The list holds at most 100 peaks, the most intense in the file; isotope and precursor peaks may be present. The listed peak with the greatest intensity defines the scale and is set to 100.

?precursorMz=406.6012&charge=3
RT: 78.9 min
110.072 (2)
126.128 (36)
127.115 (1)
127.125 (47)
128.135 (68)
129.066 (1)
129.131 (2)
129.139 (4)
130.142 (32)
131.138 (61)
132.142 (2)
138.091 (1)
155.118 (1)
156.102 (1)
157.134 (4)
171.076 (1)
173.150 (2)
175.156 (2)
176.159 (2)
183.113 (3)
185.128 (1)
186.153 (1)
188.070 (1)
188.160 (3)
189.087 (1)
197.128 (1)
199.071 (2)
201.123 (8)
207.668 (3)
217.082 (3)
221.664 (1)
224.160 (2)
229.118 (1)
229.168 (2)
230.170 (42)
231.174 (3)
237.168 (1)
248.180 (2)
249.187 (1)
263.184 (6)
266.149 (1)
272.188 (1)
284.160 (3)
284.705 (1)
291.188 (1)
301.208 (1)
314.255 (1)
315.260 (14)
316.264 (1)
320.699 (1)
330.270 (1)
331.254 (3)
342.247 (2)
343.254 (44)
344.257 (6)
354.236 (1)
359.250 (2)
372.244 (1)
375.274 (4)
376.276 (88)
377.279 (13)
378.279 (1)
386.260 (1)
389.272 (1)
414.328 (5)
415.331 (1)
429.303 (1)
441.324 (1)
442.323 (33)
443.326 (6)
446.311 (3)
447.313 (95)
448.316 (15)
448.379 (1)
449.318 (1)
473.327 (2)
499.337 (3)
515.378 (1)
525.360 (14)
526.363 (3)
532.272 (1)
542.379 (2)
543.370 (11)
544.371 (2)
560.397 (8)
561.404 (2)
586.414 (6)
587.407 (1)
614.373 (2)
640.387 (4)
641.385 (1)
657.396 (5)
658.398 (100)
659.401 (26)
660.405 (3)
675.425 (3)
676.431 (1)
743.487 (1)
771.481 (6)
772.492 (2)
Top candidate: [+229.1629]-LVTDLAK[+229.1629]
ID confidence: near certain
Calculated mass: 1216.7797 Da
Mass error: +1.7 ppm
From protein: Albumin (ALB, P49064)
Position in protein: 258-264
Organism: Felis catus
Stretches of unproven order: none
Assignments: b4 658.398; y2 447.313; y1 376.276; reporter 128.135; reporter 131.138; reporter 127.125; b1 343.254; cleaved tag 230.170; reporter 126.128; b2 442.323; reporter 130.142; b4 13C 659.401; y2 13C 448.316; a1 315.260; b3-H2O 525.360; y1 13C 377.279; b3 543.370; y3 560.397; int(VT) 201.123; b5 771.481; b2 13C 443.326; b1 13C 344.257; a2 414.328; b4-H2O 640.387; int(LA-CO) 157.134; reporter 129.139; b4 13C2 660.405; int(VT-H2O) 183.113; y4 675.425; b3-H2O 13C 526.363; cleaved tag 13C 231.174; int(TD) 217.082; int(TD-H2O) 199.071; y1-NH3 359.250; b3 13C 544.371; y2²⁺ 224.160; reporter 13C 132.142; y3 13C 561.404; reporter 129.131; a1 13C 316.264; b4-H2O 13C 641.385; a5 743.487; int(LA) 185.128; y2 13C2 449.318; int(DL) 229.118; a3 515.378; y2-H2O 429.303; a2 13C 415.331; y1 13C2 378.279; int(TD-CO) 189.087; y3-NH3²⁺ 272.188; y4 13C 676.431

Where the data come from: Organism(s): Felis catus. The sample: material: serum. The protease used was trypsin. Spectra were acquired on Q Exactive.